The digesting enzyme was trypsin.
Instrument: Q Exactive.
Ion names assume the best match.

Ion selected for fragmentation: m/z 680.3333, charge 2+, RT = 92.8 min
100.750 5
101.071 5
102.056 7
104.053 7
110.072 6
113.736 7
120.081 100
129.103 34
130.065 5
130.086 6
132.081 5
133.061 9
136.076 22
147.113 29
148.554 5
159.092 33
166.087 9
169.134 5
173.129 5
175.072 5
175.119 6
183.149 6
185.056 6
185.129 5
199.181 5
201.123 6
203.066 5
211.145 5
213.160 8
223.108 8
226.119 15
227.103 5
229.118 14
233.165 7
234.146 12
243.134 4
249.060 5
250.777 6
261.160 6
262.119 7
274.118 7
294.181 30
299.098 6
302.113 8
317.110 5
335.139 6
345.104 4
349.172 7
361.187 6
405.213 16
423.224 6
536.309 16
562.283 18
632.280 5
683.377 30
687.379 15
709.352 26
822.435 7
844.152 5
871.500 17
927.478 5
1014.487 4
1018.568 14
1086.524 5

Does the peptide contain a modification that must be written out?
No.

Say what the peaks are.
147.113  y1
294.181  y2
423.224  y3
536.309  y4
683.377  y5
203.066  b2
317.110  b3
129.103  y1-18
130.086  y1-17
405.213  y3-18
185.056  b2-18
299.098  b3-18
175.072  a2
361.187  int(FNV)
102.056  immonium E
120.081  immonium F

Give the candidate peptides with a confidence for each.
DSNFNVFLEFK (prob. 0.99)
Looks chimeric with: EGAMSRPFGVALLFGGVDSK, 3+, precursor 680.02. Ions: y2 234.146, y3 349.172, y6 562.283, b6 632.280, y7 709.352, y8 822.435